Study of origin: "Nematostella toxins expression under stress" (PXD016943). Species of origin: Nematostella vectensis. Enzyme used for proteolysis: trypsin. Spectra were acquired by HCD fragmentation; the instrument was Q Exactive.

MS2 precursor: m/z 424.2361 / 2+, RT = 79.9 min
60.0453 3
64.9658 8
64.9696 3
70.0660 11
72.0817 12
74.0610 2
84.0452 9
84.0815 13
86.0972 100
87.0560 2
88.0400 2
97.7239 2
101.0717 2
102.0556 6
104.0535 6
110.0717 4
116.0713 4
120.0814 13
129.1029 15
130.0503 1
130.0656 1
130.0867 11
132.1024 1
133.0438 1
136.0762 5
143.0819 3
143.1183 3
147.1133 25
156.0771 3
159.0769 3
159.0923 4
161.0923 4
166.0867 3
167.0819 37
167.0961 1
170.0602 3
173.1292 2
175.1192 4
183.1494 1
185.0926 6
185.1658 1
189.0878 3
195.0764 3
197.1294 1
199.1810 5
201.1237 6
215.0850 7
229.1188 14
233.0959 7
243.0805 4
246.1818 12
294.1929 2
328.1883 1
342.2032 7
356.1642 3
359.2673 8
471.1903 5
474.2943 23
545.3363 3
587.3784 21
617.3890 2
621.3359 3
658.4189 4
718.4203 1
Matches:
1) EMLDLVK (about even, 50%)
2) EMLDIVK (about even, 50%)
These differ only by I and L, which have the same mass.
Matched peaks for the leading candidate: {"y1": 147.1133, "y2": 246.1818, "y3": 359.2673, "y4": 474.2943, "y5": 587.3784, "y5++": 294.1929, "y6": 718.4203, "y1-H2O": 129.1029, "y1-NH3": 130.0867, "b2-H2O": 243.0805, "b3-H2O": 356.1642, "b4-H2O": 471.1903, "a1": 102.0556, "a2": 233.0959, "LD-CO internal": 201.1237, "LD internal": 229.1188, "DLV internal": 328.1883, "LDL internal": 342.2032, "V immonium": 72.0817, "E-H2O immonium": 84.0452, "K-NH3 immonium": 84.0815, "L/I immonium": 86.0972, "D immonium": 88.0400, "M immonium": 104.0535}